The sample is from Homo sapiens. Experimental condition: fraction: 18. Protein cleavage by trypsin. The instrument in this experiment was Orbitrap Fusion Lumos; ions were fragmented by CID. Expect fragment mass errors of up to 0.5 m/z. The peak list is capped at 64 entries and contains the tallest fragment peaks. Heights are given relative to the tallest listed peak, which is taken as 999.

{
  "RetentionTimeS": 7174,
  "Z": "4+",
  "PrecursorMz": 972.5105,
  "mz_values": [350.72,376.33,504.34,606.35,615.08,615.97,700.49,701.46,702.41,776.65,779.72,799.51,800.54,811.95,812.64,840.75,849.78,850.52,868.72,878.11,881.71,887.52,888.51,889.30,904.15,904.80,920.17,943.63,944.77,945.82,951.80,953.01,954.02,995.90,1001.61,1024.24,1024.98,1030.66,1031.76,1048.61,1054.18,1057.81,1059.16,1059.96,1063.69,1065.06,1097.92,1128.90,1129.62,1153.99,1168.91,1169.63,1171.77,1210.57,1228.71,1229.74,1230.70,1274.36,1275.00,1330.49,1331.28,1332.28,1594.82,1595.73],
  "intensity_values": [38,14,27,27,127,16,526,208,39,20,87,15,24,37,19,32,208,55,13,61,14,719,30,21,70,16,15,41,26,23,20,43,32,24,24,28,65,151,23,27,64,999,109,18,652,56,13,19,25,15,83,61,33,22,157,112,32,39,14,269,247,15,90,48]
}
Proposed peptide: (tmt)-LENVLFGPHDC(cam)SHAPPDGYPIIPTSGSVPVQK(tmt)
Confidence: high
Modifications: a TMT 6/10/11-plex tag on the N-terminus, carbamidomethylation on C11 and a TMT 6/10/11-plex tag on K32; Molecular formula: C170[13C]8H274N42[15N]2O51S; Precursor mass error: -0.0 ppm; Cleavages seen: 10 of 31; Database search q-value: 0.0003; Protein match: Exosome complex component 10 (EXOSC10, Q01780); Protein positions: 602-633; Observed mass: 3886.013 Da
Marked peaks:
| m/z | ion |
|---|---|
| 350.72 | y4^2 |
| 376.33 | y1 |
| 504.34 | y2 |
| 615.08 | y10^2 |
| 700.49 | y4 |
| 701.46 | y4 13C |
| 776.65 | y13^2 |
| 779.72 | b19^3 |
| 799.51 | y5 |
| 849.78 | b21^3 |
| 887.52 | b22^3 |
| 904.15 | b14^2 |
| 943.63 | y7 |
| 944.77 | y7 13C |
| 1030.66 | y8 |
| 1031.76 | y8 13C |
| 1063.69 | b28^3 |
| 1168.91 | b19^2 |
| 1228.71 | y10 |
| 1229.74 | y10 13C |
| 1330.49 | b22^2 |